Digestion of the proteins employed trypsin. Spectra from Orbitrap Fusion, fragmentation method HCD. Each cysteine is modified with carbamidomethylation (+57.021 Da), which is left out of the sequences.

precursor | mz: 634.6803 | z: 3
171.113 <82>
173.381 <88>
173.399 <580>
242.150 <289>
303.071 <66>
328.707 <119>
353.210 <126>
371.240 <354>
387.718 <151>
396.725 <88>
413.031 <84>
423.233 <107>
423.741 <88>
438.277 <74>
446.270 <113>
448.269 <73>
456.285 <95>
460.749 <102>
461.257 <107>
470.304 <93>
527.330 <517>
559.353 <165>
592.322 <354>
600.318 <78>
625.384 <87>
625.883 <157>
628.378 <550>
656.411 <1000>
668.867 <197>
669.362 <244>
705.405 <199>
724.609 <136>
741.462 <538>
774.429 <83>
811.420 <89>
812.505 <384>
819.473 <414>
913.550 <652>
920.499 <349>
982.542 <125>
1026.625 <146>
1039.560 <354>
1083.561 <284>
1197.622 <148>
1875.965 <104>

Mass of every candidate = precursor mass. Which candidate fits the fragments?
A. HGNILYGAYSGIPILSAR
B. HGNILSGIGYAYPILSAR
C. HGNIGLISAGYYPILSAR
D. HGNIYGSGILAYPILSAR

C: HGNIGLISAGYYPILSAR.

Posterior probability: 0.99
Peak assignments: 328.707: y6 2+, 353.210: b7 2+, 387.718: b8-H2O 2+, 396.725: b8 2+, 423.233: b9-H2O 2+, 446.270: y4, 460.749: b10 2+, 559.353: y5, 592.322: b6, 656.411: y6, 705.405: b7, 774.429: b8-H2O, 819.473: y7, 920.499: b10, 982.542: y8, 1039.560: y9, 1083.561: b11, 1197.622: y11
Likely also present: GLALTALTGVPVR/2 at m/z 634.39, with 171.113: b2, 242.150: b3, 371.240: y3, 456.285: b5, 527.330: y5, 628.378: y6, 741.462: y7, 812.505: y8, 913.550: y9